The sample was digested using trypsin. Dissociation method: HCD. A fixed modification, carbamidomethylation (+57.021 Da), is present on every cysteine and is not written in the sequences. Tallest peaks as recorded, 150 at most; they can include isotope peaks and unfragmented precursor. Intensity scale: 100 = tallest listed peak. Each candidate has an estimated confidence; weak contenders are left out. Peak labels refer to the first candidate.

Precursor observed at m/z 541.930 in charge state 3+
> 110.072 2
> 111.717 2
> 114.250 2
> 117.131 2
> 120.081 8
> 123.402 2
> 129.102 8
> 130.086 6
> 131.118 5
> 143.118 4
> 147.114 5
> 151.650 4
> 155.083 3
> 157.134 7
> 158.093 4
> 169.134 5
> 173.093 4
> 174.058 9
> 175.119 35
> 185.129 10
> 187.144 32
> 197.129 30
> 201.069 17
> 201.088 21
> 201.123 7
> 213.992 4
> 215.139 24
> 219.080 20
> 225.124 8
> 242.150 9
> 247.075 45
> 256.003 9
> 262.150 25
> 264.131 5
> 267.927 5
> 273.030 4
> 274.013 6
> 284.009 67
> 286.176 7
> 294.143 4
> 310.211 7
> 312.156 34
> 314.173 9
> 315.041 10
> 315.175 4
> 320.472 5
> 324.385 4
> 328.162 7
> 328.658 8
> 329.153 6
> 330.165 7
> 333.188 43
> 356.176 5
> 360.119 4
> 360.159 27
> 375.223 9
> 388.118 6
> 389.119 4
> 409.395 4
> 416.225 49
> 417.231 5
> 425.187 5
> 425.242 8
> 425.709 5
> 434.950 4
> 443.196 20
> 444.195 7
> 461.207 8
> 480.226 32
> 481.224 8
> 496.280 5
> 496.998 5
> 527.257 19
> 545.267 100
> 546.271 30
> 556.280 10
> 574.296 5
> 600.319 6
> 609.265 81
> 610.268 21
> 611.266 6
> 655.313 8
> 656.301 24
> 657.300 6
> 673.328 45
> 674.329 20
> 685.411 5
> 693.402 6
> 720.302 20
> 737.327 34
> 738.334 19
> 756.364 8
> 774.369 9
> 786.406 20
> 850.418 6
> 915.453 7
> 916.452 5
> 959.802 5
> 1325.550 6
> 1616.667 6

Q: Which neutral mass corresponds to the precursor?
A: 1622.768 Da, found by subtracting 1.00728 from the m/z and multiplying the difference by 3.

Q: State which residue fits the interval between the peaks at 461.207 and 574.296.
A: Observed difference: 113.089. Matching residue: leucine or isoleucine (L/I). Residue mass: 113.084.

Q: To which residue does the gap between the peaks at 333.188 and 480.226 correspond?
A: Delta = 147.038; match: methionine (M) with oxidation (residue mass 147.035).

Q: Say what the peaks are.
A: [(175.119, "y1"), (262.150, "y2"), (333.188, "y3"), (480.226, "y4"), (609.265, "y5"), (737.327, "y6"), (850.418, "y7"), (425.709, "y7^2"), (247.075, "b2"), (360.159, "b3"), (461.207, "b4"), (574.296, "b5"), (774.369, "b7"), (158.093, "y1-17"), (416.225, "y4-64"), (545.267, "y5-64"), (673.328, "y6-64"), (720.302, "y6-17"), (915.453, "y8-64"), (443.196, "b4-18"), (556.280, "b5-18"), (756.364, "b7-18"), (219.080, "a2"), (286.176, "int. TLA"), (312.156, "int. DLT-18"), (314.173, "int. LAE"), (330.165, "int. DLT"), (315.175, "int. LAE M+1"), (417.231, "y4-64 M+1"), (546.271, "y5-64 M+1"), (610.268, "y5 M+1"), (674.329, "y6-64 M+1"), (738.334, "y6 M+1"), (916.452, "y8-64 M+1")]

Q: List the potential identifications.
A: MDLTLAELQEM[Oxidation]ASR
How sure: 99%
Other candidates: none